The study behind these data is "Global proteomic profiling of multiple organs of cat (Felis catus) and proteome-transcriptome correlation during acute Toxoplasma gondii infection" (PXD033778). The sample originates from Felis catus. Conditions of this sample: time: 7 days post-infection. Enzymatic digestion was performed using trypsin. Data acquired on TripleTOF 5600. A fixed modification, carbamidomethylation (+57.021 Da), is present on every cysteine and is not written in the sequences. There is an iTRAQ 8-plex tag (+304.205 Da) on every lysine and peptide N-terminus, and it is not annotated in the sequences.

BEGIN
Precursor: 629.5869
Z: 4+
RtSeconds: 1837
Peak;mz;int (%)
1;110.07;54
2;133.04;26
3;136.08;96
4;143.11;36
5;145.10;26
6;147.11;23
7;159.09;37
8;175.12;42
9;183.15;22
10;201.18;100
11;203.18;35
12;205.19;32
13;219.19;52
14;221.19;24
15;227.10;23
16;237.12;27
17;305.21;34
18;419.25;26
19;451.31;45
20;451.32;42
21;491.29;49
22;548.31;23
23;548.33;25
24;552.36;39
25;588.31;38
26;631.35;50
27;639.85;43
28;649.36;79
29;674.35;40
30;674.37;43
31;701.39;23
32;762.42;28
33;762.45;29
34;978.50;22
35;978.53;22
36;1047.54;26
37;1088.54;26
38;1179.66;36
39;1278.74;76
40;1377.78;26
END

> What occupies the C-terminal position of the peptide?
K = lysine.

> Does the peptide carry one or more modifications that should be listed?
No, nothing to report.

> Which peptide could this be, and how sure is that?
WGTLTDCVVMRDPQTK (prob. 99%)

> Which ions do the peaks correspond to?
133.04	C(cam) immonium
159.09	W immonium
451.32	y1
491.29	b1
548.31	b2
552.36	y2
631.35	b3-H2O
639.85	y8++
649.36	b3
762.45	b4
978.53	b6
1179.66	y7
1278.74	y8
1377.78	y9

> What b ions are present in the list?
b1, b2, b3, b4 and b6.

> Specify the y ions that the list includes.
y1, y2, y7, y8 and y9.

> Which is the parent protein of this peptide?
RRM domain-containing protein (HNRNPA3, A0ABI7ZHC8), residues 58 to 73.

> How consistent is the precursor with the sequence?
The calculated m/z is 629.5869, so the error is 0.0 ppm.